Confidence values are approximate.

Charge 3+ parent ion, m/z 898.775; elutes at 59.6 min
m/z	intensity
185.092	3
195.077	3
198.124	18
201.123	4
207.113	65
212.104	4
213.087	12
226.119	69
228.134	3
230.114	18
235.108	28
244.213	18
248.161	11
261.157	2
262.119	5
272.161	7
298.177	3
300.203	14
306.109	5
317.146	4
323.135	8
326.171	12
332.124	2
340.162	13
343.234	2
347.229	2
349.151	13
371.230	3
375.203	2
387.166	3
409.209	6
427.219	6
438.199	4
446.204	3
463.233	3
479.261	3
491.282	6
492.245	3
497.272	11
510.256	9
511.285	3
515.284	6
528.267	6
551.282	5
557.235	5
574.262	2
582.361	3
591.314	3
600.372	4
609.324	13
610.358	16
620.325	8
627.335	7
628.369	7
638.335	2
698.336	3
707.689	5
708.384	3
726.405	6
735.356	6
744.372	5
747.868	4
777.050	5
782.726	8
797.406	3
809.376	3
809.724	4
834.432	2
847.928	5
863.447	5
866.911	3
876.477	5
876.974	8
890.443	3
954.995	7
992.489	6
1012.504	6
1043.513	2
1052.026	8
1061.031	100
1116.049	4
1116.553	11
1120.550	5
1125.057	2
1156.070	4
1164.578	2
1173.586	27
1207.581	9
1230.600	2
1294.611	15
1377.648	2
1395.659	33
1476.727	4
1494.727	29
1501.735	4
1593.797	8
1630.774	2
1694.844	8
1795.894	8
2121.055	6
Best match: SFNPQPDITTVVTSSQEKDEGSVTK (almost certain)
Modifications: none
Formula: C114H184N30O45
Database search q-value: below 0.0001
From protein: Protein phosphatase, putative (EHI_110320, C4LU84)
Protein positions: 310-334
Order not fixed by the main ion series: S1-F2, G21-S22, T24-K25
Interpreted peaks:
y2 248.161
y3 347.229
y5 491.282
y6 620.325
y7 735.356
y8 863.447
y9 992.489
y10 1120.550
y11 1207.581
y12 1294.611
y13 1395.659
y13²⁺ 698.336
y14 1494.727
y14²⁺ 747.868
y15 1593.797
y15²⁺ 797.406
y16 1694.844
y16²⁺ 847.928
y17 1795.894
y18²⁺ 954.995
y19²⁺ 1012.504
y20 2121.055
y20²⁺ 1061.031
y21²⁺ 1125.057
y22²⁺ 1173.586
y22³⁺ 782.726
y23²⁺ 1230.600
b2 235.108
b3 349.151
b4 446.204
b5 574.262
y13-H2O 1377.648
y14-H2O 1476.727
y20-H2O²⁺ 1052.026
y21-H2O²⁺ 1116.049
y21-NH3²⁺ 1116.553
y22-H2O²⁺ 1164.578
b3-NH3 332.124
b5-NH3 557.235
a2 207.113
internal PD-CO 185.092
internal PQ-CO 198.124
internal TV 201.123
internal NP 212.104
internal PD 213.087
internal PQ 226.119
internal FN 262.119
internal PDI 326.171
internal NPQ 340.162
internal PDIT 427.219
internal PQPD 438.199
internal PDITT 528.267
internal PQPDI 551.282
internal PDITTV 627.335

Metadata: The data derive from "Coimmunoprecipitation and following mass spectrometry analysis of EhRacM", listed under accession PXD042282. Sample: Entamoeba histolytica HM-1:IMSS. Recorded for this sample: strain: HM-1:IMSS; material: trophozoites; genotype: empty vector (pEhEx-HA mock); treatment: DSP crosslinking; medium: BIS medium; extract: anti-HA co-immunoprecipitation eluate. Proteolysis: trypsin. Mass spectrometer: Orbitrap Fusion Lumos.